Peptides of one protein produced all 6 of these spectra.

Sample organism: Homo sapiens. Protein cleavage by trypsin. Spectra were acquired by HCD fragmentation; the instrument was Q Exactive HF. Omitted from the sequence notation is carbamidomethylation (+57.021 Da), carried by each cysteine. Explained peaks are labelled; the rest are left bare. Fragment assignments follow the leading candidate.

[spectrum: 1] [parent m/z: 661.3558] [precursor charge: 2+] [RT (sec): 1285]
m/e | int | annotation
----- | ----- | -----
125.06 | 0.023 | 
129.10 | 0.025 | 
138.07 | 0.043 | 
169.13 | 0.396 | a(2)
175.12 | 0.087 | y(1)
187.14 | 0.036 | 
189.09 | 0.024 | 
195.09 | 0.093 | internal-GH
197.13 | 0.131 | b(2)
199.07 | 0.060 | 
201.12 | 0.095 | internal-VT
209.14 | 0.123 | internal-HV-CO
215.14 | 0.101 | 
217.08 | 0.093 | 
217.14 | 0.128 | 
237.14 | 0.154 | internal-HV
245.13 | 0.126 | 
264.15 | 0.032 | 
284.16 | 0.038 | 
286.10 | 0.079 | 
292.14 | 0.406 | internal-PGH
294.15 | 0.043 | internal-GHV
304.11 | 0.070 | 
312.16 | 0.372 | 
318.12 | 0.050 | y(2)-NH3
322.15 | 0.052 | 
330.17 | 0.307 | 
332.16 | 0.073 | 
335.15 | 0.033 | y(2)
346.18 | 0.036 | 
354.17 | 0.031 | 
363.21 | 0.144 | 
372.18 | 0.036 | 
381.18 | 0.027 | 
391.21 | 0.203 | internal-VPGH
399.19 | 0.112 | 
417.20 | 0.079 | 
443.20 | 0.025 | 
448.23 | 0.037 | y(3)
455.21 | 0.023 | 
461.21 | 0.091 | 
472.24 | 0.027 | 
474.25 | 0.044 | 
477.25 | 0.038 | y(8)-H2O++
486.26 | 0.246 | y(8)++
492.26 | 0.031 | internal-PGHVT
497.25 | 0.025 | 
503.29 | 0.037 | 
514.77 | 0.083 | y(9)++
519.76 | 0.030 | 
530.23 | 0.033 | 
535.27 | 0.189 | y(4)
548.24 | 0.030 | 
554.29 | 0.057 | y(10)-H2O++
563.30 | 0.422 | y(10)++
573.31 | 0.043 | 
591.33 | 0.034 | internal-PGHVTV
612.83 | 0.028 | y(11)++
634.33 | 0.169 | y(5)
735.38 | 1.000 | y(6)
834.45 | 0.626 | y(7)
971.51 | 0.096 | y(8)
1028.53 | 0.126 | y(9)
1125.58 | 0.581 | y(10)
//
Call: PVPGHVTVSICR, secure

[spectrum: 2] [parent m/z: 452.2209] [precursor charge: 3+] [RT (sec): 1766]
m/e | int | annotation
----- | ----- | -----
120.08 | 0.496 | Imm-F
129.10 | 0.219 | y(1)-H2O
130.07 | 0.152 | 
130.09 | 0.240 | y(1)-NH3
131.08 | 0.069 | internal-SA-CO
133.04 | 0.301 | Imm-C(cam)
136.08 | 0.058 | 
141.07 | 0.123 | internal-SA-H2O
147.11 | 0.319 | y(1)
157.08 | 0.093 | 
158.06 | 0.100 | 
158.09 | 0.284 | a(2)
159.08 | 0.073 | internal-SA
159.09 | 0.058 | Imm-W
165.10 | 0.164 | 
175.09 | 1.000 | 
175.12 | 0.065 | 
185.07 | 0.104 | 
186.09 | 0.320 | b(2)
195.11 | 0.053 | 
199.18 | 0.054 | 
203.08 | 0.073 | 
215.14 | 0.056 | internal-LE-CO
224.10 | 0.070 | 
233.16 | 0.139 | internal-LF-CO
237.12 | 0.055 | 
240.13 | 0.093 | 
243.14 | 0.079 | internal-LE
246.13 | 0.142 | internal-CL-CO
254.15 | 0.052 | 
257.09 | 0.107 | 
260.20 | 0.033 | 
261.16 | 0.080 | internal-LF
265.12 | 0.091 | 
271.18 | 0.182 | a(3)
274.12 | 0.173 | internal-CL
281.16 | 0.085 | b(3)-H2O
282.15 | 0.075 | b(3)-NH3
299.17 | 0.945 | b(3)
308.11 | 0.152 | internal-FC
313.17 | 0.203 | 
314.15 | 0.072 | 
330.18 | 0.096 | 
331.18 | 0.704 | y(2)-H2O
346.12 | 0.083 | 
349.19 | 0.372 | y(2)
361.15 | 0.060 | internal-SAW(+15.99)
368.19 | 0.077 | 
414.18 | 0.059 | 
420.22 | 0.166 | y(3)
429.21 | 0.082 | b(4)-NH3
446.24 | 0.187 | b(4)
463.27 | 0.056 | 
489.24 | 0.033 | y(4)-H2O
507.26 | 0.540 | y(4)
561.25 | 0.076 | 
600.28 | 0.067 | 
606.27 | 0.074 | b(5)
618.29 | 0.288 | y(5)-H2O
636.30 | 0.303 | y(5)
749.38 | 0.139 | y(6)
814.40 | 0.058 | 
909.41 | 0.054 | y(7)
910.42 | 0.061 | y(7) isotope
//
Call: NALFCLESAW(+15.99)K, probable

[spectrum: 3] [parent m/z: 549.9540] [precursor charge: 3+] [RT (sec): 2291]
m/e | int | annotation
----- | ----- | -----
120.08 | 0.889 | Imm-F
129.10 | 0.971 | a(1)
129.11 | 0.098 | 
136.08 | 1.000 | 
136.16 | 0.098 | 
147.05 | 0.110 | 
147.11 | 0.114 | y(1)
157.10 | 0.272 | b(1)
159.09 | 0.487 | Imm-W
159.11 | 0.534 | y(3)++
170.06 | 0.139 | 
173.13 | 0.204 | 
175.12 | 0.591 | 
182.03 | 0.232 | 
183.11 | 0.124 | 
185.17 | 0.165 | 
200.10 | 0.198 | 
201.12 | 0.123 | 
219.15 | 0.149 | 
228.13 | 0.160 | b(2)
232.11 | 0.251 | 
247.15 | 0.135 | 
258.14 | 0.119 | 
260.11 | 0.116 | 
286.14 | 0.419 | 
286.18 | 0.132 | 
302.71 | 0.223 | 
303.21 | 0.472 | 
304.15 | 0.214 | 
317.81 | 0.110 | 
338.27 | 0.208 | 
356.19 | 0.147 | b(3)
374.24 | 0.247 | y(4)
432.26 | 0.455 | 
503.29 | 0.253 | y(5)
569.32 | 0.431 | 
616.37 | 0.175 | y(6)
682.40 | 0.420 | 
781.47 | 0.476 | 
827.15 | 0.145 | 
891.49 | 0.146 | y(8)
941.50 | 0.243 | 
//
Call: (+43.01)-IAQWQSFQLEGGLK, probable

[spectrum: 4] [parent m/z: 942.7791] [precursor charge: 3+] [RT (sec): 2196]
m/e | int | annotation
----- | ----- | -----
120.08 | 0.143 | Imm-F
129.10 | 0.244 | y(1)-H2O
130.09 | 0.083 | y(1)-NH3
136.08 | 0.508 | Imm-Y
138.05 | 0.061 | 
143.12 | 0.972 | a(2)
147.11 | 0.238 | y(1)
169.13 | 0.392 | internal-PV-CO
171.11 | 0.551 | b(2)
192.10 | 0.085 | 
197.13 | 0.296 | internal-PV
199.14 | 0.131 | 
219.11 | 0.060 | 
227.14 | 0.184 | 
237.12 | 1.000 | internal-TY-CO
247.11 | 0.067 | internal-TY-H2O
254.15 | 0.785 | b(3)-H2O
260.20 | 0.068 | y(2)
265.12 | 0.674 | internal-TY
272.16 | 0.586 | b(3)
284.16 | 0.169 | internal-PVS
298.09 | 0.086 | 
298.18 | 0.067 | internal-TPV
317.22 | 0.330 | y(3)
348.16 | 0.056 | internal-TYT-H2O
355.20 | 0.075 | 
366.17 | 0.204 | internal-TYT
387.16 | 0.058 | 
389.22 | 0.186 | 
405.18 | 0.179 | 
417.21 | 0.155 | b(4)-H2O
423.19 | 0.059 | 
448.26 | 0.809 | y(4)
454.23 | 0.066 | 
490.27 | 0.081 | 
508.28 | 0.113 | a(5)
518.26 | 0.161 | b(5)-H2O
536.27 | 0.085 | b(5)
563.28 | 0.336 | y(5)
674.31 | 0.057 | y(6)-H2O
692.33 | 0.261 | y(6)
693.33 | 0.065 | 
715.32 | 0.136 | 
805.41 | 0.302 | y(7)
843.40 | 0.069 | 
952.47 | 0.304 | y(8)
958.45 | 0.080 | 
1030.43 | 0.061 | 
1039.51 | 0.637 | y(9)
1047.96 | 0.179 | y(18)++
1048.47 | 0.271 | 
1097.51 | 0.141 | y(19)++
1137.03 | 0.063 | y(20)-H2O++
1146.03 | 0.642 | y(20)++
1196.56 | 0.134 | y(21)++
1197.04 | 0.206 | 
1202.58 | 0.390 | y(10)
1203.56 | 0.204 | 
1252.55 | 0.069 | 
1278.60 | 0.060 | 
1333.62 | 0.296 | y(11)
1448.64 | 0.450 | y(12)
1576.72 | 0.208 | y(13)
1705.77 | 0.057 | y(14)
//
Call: GITYTPVSSTNEKDMYSFLEDMGLK, secure

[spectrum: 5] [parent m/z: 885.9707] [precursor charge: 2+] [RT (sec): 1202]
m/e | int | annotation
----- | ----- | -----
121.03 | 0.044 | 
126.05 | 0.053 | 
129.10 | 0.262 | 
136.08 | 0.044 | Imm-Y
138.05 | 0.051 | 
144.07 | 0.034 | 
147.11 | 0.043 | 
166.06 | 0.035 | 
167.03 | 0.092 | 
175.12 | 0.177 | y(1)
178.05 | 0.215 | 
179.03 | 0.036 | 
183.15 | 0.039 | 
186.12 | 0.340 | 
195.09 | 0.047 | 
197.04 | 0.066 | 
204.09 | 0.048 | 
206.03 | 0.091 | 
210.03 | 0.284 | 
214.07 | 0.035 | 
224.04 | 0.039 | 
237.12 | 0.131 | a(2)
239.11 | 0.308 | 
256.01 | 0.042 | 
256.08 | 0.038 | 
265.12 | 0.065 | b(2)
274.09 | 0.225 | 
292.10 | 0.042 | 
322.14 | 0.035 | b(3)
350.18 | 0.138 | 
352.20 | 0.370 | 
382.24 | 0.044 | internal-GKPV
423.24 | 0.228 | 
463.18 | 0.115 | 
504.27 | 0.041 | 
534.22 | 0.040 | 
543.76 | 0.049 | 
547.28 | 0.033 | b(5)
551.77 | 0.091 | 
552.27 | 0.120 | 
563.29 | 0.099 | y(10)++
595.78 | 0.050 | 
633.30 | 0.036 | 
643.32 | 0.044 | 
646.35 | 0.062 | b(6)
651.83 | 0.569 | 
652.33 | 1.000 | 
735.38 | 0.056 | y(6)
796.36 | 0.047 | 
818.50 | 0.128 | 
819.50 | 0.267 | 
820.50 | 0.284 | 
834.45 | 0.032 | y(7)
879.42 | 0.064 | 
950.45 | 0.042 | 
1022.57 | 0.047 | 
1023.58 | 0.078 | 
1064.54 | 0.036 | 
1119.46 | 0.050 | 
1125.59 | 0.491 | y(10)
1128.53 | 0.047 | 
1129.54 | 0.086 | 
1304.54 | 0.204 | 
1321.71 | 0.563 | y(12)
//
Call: TYGKPVPGHVTVSICR, secure

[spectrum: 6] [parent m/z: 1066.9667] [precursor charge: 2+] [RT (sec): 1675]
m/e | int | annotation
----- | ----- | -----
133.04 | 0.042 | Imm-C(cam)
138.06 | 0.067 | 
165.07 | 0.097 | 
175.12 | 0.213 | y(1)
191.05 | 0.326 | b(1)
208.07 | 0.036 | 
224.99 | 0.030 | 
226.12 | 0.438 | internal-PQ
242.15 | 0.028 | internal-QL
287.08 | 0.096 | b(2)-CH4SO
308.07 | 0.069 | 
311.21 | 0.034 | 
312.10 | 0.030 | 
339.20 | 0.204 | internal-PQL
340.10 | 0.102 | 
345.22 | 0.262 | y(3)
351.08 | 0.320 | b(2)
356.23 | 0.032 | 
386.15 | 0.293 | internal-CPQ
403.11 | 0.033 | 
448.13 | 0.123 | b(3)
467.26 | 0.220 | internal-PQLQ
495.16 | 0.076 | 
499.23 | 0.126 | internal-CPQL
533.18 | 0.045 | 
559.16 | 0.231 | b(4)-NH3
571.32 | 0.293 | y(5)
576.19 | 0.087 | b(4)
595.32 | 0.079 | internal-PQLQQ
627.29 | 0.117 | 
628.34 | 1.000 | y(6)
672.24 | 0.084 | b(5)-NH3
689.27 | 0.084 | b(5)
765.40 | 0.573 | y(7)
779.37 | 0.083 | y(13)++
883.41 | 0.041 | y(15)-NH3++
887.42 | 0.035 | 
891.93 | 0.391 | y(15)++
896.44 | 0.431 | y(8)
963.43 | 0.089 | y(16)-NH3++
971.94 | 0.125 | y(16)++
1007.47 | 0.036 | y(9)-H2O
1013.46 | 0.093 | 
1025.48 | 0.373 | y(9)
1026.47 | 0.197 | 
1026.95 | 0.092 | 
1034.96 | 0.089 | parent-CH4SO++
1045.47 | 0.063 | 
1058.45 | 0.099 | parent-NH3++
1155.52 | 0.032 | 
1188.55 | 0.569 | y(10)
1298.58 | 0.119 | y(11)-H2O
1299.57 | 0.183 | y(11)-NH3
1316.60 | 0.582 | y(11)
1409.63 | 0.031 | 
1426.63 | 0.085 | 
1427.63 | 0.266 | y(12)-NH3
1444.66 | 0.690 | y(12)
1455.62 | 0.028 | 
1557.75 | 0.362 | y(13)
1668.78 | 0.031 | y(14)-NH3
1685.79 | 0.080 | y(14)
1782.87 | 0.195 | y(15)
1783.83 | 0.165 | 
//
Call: (+43.01)-M(+15.99)CPQLQQYEMHGPEGLR, probable

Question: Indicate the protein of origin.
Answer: Alpha-2-macroglobulin (A2M, P01023).

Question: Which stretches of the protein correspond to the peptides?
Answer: IAQWQSFQLEGGLK (175-188), TYGKPVPGHVTVSICR (255-270), PVPGHVTVSICR (259-270), GITYTPVSSTNEKDMYSFLEDMGLK (652-676), MCPQLQQYEMHGPEGLR (688-704), NALFCLESAWK (1123-1133).

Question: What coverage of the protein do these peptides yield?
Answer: Together they cover 83 out of 1474 residues (6%).